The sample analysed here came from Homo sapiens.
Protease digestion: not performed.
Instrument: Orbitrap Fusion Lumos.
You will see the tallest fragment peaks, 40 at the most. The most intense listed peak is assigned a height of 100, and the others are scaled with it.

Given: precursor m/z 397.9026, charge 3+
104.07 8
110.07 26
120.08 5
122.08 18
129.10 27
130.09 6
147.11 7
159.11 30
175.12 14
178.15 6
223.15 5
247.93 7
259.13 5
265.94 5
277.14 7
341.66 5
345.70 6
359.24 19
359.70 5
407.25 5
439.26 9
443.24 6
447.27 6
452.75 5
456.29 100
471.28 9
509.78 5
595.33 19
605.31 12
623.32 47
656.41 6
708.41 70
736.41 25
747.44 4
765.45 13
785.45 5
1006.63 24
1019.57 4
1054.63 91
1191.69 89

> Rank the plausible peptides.
HIRESLPALR, 99%

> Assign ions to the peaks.
ion	m/z
y1	175.12
y3	359.24
y4	456.29
y6	656.41
y7	785.45
y8²⁺	471.28
y9	1054.63
b3	407.25
b5	623.32
b6	736.41
b8²⁺	452.75
y4-NH3	439.26
b5-H2O	605.31
b6-H2O²⁺	359.70
a2	223.15
a5	595.33
a6	708.41
precursor	1191.69
imm(H)	110.07